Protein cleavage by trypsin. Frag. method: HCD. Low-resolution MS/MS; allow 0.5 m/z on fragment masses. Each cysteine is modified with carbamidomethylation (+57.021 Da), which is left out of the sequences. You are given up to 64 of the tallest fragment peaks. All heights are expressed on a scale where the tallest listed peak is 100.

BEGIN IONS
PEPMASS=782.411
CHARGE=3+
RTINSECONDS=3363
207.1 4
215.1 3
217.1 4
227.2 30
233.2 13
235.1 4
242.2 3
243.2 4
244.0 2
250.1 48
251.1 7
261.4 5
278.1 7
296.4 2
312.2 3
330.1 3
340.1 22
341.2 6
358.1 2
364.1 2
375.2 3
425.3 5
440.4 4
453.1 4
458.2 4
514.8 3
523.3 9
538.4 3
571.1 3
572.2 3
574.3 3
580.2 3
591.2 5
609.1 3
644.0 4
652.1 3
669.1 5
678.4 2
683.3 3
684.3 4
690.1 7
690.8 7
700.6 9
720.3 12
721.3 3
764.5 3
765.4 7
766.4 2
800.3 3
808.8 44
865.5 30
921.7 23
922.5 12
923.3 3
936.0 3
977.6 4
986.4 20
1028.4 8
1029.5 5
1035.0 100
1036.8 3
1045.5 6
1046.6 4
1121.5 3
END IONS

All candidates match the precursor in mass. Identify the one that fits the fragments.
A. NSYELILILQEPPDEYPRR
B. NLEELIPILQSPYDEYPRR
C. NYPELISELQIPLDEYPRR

The answer is C, NYPELISELQIPLDEYPRR. Series b and y, matched ions: 8 for A, 4 for B and 16 for C.

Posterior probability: 99%
Fragment matches:
| m/z | ion |
|---|---|
| 250.1 | a2 |
| 278.1 | b2 |
| 375.2 | b3 |
| 523.3 | y8^2 |
| 591.2 | y4 |
| 644.0 | y10^2 |
| 700.6 | y11^2 |
| 720.3 | y5 |
| 721.3 | y5 isotope |
| 808.8 | y13^2 |
| 865.5 | y14^2 |
| 921.7 | y15^2 |
| 986.4 | y16^2 |
| 1035.0 | y17^2 |
| 1045.5 | y8 |
| 1046.6 | y8 isotope |